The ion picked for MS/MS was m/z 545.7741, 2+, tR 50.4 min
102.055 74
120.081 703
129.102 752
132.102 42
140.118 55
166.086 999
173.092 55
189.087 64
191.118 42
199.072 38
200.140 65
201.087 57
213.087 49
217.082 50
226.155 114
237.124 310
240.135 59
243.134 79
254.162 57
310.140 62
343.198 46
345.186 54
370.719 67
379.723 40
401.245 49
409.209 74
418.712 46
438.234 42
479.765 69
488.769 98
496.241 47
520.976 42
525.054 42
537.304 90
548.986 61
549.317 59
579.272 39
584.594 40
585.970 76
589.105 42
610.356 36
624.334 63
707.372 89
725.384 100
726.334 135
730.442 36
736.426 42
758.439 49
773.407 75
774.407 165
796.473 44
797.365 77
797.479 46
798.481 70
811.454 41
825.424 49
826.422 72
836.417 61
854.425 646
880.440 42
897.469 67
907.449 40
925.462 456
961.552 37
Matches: {"KPPDVSTEAF": 0.99}
Formula: C49H75N11O17
Monoisotopic mass: 1089.5342 Da
Error: -0.5 ppm
Explained intensity: 58%
Organism: Homo sapiens
Order taken from the database: K1-P2, P3-D4
Fragment annotation: y1 at 166.086 | imm. F at 120.081 | b8 at 854.425 | b9 at 925.462 | y2 at 237.124 | b2 at 226.155 | b7 at 725.384 | b5 at 537.304 | b7-H2O at 707.372 | imm. E at 102.055 | int(PPDV) at 409.209 | a9 at 897.469 | int(ST) at 189.087 | b6 at 624.334 | int(PPD) at 310.140 | b8-H2O at 836.417 | int(EA) at 201.087 | int(EA-CO) at 173.092 | int(PD) at 213.087 | int(PPDVS) at 496.241 | b8-H2O 2+ at 418.712 | b4 at 438.234 | b9-H2O at 907.449

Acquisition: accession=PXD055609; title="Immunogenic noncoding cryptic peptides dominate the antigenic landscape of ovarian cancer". Sample from Homo sapiens. Peptides analyzed as is, no protease digest. Instrument and fragmentation method: Orbitrap Eclipse, HCD.